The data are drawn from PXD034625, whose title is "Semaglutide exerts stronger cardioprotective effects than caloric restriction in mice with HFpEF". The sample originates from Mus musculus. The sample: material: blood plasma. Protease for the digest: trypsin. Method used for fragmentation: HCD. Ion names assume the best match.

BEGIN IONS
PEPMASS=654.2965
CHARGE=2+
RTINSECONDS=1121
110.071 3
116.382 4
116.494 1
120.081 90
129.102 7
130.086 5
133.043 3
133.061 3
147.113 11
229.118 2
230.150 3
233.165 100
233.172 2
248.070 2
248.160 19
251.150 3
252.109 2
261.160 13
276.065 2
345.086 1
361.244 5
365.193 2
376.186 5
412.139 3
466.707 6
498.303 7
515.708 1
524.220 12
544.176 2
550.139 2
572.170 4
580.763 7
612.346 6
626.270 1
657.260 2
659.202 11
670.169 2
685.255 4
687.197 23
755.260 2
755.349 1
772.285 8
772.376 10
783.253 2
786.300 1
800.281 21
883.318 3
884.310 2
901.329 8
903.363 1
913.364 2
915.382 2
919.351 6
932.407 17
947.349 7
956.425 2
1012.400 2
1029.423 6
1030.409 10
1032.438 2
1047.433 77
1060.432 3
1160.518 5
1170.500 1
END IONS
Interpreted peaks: 147.11 = y(1), 248.16 = y(2), 361.24 = y(3), 498.30 = y(4), 612.35 = y(5), 772.38 = y(6), 932.41 = y(7), 466.71 = y(7)++, 1047.43 = y(8), 524.22 = y(8)++, 1160.52 = y(9), 580.76 = y(9)++, 261.16 = b(2), 376.19 = b(3), 947.35 = b(7), 1060.43 = b(8), 129.10 = y(1)-H2O, 130.09 = y(1)-NH3, 230.15 = y(2)-H2O, 755.35 = y(6)-NH3, 915.38 = y(7)-NH3, 1029.42 = y(8)-H2O, 1030.41 = y(8)-NH3, 515.71 = y(8)-NH3++, 233.17 = a(2), 919.35 = a(7), 1032.44 = a(8), 229.12 = int. ID, 248.07 = int. DC[+57.0215]-CO, 251.15 = int. HI, 252.11 = int. NH, 276.07 = int. DC[+57.0215], 365.19 = int. NHI, 412.14 = int. C[+57.0215]NH, 550.14 = int. DC[+57.0215]C[+57.0215]N, 572.17 = int. C[+57.0215]C[+57.0215]NH, 110.07 = immonium H, 120.08 = immonium F, 133.04 = immonium C(cam)
Suggested sequence: FIDC[+57.0215]C[+57.0215]NHITK (0.99)
Chemical formula: C55H86N16O17S2
Theoretical neutral mass: 1306.5798 Da
Mass error: -1.1 ppm
Explained intensity: 81%
Backbone bonds with an ion: 9 of 9
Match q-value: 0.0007
From protein: Complement C3 (C3, P01027)
Protein positions: 724-733
Measured neutral mass: 1306.578 Da
Order not shown by the fragments: none